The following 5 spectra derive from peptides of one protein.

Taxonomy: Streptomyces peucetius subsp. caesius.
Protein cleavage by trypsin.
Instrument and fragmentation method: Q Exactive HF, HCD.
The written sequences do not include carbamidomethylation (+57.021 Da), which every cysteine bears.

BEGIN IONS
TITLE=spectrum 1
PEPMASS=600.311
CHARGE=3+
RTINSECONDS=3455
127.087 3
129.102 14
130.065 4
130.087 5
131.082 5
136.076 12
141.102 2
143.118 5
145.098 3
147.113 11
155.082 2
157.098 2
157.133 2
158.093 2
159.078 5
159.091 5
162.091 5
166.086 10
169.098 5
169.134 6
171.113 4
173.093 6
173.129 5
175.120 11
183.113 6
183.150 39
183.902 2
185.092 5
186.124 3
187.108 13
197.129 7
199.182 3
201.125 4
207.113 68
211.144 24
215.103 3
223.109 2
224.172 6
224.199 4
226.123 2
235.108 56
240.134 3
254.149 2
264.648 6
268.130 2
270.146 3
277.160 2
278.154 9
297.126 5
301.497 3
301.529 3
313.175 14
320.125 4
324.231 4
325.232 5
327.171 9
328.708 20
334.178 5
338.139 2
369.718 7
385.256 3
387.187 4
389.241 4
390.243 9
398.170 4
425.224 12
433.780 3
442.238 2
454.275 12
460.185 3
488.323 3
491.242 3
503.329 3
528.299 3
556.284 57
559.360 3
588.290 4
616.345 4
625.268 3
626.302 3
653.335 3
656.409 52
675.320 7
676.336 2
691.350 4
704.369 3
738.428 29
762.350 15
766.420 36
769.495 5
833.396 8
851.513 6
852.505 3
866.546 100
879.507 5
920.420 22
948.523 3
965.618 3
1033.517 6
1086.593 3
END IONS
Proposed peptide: DRGIGGPILSASSYFMK
Est. probability: 99%
Fragment annotation: 129.102 y_1-H2O, 130.087 y_1-NH3, 136.076 Imm-Y, 147.113 y_1, 278.154 y_2, 324.231 PIL internal, 327.171 b_7^2, 398.170 SYF internal, 425.224 y_3, 442.238 b_4, 556.284 b_6, 588.290 y_4, 653.335 b_7, 675.320 y_5, 738.428 a_8, 762.350 y_6, 766.420 b_8, 833.396 y_7, 851.513 a_9, 879.507 b_9, 920.420 y_8, 948.523 b_10-H2O, 1033.517 y_9
Probably co-isolated: SFVPLPATVLR (2+), giving 175.120 y_1, 235.108 b_2, 334.178 b_3, 488.323 y_4, 559.360 y_5, 656.409 y_6, 769.495 y_7, 866.546 y_8, 965.618 y_9

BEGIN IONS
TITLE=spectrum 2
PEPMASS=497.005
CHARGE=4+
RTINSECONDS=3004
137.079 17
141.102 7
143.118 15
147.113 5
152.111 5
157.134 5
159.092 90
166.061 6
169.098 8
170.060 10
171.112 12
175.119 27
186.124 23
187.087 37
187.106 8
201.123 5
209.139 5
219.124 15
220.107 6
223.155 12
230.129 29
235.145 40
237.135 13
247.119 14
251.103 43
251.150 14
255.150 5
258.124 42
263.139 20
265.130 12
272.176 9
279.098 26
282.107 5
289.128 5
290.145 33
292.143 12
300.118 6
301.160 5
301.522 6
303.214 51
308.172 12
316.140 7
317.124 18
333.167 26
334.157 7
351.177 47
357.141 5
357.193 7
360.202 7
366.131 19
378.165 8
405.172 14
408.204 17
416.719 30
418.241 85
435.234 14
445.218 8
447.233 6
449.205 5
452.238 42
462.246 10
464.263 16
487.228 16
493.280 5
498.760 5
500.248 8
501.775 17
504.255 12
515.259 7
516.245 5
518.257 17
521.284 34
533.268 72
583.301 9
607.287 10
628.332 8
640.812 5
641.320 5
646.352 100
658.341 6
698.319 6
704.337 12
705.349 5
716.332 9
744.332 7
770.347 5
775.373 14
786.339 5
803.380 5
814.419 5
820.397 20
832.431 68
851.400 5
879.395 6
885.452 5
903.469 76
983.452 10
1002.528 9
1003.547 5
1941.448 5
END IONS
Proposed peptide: NVHIGPSDYVAWLDDRK
Est. probability: 99%
Fragment annotation: 143.118 IG-CO internal, 147.113 y_1, 152.111 y_2^2, 159.092 Imm-W, 171.112 IG internal, 186.124 a_2, 209.139 VH-CO internal, 223.155 HI-CO internal, 230.129 AW-CO internal, 235.145 YV-CO internal, 237.135 VH internal, 251.103 DY-CO internal, 251.150 HI internal, 258.124 AW internal, 263.139 YV internal, 279.098 DY internal, 282.107 PSD-H2O internal, 300.118 PSD internal, 301.160 b_6-NH3^2, 303.214 y_2, 308.172 HIG internal, 333.167 b_3-H2O, 351.177 b_3, 357.141 GPSD internal, 357.193 VAW internal, 366.131 SDY internal, 378.165 DYV internal, 408.204 y_6-NH3^2, 416.719 y_6^2, 418.241 y_3, 447.233 b_4-NH3, 449.205 DYVA internal, 452.238 y_7^2, 464.263 b_4, 500.248 LDDR internal, 501.775 y_8^2, 504.255 b_5-NH3, 515.259 y_4-H2O, 516.245 y_4-NH3, 521.284 b_5, 533.268 y_4, 583.301 y_9^2, 640.812 y_10^2, 646.352 y_5, 775.373 b_14-H2O^2, 814.419 y_6-H2O, 820.397 b_8, 832.431 y_6, 885.452 y_7-H2O, 903.469 y_7, 983.452 b_9, 1002.528 y_8

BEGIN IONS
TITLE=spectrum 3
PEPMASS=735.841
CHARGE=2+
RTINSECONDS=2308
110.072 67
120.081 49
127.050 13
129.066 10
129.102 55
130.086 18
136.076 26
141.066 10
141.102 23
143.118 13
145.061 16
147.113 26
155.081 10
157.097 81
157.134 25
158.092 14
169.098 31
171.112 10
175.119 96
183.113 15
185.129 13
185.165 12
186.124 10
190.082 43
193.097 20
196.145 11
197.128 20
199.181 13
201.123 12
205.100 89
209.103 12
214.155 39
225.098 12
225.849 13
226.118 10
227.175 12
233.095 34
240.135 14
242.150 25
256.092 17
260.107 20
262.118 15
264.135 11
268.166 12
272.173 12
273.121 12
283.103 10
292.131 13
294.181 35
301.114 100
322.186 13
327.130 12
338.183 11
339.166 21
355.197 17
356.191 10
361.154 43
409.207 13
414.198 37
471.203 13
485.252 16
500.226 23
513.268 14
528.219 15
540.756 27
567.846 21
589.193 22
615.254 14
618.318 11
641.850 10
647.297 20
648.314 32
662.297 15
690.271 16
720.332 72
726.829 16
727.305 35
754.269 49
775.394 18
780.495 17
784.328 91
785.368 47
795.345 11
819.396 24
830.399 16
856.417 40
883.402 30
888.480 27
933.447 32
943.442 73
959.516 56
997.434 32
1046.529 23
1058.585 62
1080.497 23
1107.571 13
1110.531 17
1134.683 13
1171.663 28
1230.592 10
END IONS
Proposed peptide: TMQLNVGGNM[Oxidation]DFK
Est. probability: 99%
Fragment annotation: 120.081 Imm-F, 129.102 y_1-H2O, 130.086 y_1-NH3, 147.113 y_1, 205.100 a_2, 233.095 b_2, 294.181 y_2, 356.191 QLN internal, 361.154 b_3, 409.207 y_3, 720.332 y_7-CH4SO, 726.829 parent-H2O^2, 727.305 y_6, 784.328 y_7, 819.396 y_8-CH4SO, 883.402 y_8, 933.447 y_9-CH4SO, 997.434 y_9, 1046.529 y_10-CH4SO, 1110.531 y_10

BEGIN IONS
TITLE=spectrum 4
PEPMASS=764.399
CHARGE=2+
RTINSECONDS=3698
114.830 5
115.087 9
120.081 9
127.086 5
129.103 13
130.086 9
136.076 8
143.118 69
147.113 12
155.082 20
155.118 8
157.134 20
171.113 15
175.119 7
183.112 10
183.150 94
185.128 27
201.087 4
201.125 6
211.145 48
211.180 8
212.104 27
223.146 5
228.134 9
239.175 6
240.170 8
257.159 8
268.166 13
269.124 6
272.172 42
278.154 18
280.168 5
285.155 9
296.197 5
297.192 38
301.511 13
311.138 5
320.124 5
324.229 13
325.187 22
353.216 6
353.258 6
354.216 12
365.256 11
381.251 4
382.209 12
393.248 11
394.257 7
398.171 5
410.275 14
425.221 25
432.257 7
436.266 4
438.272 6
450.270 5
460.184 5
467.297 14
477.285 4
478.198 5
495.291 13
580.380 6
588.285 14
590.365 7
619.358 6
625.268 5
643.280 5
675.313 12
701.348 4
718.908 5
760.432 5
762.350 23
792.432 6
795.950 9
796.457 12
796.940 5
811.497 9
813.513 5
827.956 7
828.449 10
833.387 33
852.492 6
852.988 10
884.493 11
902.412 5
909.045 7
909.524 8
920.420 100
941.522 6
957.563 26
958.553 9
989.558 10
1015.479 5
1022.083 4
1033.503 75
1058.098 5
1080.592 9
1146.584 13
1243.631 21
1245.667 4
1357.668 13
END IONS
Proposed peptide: GIGGPILSASSYFMK
Est. probability: 99%
Fragment annotation: 120.081 Imm-F, 129.103 y_1-H2O, 130.086 y_1-NH3, 136.076 Imm-Y, 143.118 a_2, 147.113 y_1, 171.113 b_2, 212.104 GGP internal, 228.134 b_3, 257.159 a_4, 268.166 GPI internal, 278.154 y_2, 285.155 b_4, 324.229 PIL internal, 325.187 IGGP internal, 354.216 a_5, 381.251 GPIL internal, 382.209 b_5, 398.171 SYF internal, 425.221 y_3, 467.297 a_6, 477.285 b_6-H2O, 495.291 b_6, 588.285 y_4, 590.365 b_7-H2O, 675.313 y_5, 762.350 y_6, 833.387 y_7, 902.412 y_8-H2O, 920.420 y_8, 1033.503 y_9, 1146.584 y_10, 1243.631 y_11, 1357.668 y_13

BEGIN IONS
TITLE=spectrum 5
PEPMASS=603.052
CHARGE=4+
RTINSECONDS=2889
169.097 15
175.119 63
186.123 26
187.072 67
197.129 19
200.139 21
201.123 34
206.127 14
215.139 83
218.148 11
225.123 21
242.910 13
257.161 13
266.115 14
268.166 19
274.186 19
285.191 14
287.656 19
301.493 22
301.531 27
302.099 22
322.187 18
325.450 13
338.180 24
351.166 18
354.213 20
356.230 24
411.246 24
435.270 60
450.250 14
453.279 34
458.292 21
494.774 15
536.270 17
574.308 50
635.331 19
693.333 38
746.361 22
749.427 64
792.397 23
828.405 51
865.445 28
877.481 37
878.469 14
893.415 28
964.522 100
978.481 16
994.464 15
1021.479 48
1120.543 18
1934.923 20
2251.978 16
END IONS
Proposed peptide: DADPAGKVPGLMHVQFGDYHVR
Est. probability: 99%
Fragment annotation: 175.119 y_1, 187.072 b_2, 206.127 y_3^2, 257.161 y_2-NH3, 268.166 PGL internal, 274.186 y_2, 285.191 GKV internal, 287.656 y_4^2, 302.099 b_3, 354.213 PAGK internal, 356.230 AGKV internal, 411.246 y_3, 453.279 PAGKV internal, 574.308 y_4, 635.331 PGLMHV internal, 746.361 y_6, 828.405 y_14^2, 893.415 y_7, 1021.479 y_8, 1120.543 y_9
Probably co-isolated: ELSGASNILFR (2+), giving 322.187 y_2, 435.270 y_3, 749.427 y_6, 877.481 y_8, 964.522 y_9

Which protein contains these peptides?
Inositol-3-phosphate synthase (OGH68_18540, A0ABY6I8E6).

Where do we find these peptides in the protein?
DADPAGKVPGLMHVQFGDYHVR (27-48), TMQLNVGGNMDFK (213-225), NVHIGPSDYVAWLDDRK (257-273), DRGIGGPILSASSYFMK (319-335), GIGGPILSASSYFMK (321-335).

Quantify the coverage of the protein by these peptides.
Out of 360 residues, 69; that is 19%.